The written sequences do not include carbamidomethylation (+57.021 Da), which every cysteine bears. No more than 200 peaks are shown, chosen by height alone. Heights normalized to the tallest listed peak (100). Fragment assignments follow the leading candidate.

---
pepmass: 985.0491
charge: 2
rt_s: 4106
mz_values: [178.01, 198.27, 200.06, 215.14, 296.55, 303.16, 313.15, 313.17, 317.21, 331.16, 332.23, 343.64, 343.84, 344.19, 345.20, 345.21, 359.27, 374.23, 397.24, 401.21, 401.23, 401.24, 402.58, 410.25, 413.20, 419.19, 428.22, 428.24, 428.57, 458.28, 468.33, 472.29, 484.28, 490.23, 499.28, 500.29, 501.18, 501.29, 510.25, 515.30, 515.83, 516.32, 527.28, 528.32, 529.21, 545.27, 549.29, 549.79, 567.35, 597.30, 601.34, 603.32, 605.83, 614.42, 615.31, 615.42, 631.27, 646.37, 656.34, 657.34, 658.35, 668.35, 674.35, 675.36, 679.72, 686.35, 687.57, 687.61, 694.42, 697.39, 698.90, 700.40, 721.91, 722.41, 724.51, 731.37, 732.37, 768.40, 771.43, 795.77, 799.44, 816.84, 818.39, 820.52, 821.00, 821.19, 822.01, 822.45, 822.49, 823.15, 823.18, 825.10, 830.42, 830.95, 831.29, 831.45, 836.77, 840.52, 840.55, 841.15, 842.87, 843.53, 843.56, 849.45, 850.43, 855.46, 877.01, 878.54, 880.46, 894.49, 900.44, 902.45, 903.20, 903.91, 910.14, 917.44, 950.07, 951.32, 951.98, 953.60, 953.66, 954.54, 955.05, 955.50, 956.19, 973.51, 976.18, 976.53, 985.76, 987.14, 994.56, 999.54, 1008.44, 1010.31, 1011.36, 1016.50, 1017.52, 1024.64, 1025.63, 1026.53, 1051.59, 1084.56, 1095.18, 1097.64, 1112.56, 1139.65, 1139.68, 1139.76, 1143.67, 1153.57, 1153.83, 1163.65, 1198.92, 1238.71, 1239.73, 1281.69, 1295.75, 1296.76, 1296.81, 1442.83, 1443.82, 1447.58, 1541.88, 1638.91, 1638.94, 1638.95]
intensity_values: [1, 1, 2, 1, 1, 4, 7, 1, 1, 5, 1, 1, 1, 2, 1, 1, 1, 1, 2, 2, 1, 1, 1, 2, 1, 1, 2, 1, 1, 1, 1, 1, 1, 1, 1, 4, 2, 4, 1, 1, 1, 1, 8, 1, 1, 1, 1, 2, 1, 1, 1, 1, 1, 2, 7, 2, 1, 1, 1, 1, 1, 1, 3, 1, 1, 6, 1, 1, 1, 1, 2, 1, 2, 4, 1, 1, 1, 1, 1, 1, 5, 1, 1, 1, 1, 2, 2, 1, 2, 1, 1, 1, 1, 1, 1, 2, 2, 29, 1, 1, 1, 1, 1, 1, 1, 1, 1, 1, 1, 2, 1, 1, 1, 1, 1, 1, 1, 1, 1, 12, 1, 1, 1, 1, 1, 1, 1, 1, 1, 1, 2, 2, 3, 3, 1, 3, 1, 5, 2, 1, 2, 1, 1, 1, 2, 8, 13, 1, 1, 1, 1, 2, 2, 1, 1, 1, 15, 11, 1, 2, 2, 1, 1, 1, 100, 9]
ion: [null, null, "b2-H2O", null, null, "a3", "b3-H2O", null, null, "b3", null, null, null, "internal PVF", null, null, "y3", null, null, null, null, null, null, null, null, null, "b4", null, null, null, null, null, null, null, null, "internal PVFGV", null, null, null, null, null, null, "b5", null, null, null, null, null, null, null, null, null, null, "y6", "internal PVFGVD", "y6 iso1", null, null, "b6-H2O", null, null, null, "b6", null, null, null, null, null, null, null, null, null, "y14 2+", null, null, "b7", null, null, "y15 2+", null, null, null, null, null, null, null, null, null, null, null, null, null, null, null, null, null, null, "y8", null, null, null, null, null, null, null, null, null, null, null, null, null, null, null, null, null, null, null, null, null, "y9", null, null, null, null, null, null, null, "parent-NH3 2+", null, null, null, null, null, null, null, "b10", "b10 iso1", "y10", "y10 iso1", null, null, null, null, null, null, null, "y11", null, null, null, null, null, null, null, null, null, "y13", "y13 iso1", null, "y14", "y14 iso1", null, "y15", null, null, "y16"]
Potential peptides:
1) (+43.01)-SSIPVFGVDALPEALALVK (0.90)
Mods: carbamylation on the N-terminus; Formula: C91H149N21O27; Calculated mass: 1968.0932 Da; Intensity explained: 38%; Backbone bonds with an ion: 11 of 18; Species: Escherichia coli; Observed mass: 1968.084 Da; Order not fixed by the main ion series: S1-I3, P12-E13, A14-A16, L17-K19

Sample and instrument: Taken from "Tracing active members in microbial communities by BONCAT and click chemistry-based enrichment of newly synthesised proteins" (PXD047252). Species in the dataset: Saccharomyces cerevisiae and Escherichia coli str. K-12 substr. W3110. Experimental condition: extract: newly synthesised protein eluate (amino acid-blocked streptavidin beads). Proteins were digested with trypsin. Recorded on Bruker Daltonics timsTOF series.